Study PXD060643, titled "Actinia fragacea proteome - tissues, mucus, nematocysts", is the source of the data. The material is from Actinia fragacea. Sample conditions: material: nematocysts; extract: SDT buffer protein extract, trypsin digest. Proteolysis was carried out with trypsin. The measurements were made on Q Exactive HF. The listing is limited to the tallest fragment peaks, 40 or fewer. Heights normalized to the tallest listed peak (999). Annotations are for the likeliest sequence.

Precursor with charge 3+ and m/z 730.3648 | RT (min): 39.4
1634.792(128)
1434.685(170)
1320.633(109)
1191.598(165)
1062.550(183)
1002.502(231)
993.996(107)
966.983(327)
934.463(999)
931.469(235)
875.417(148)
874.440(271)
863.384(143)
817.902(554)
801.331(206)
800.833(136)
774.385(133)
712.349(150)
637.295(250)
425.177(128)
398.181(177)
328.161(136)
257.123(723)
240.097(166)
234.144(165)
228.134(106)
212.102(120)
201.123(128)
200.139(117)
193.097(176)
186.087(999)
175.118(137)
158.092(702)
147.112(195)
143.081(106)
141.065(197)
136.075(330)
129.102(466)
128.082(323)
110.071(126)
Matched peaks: none made
First choice: unidentified
Neutral mass: 2188.073 Da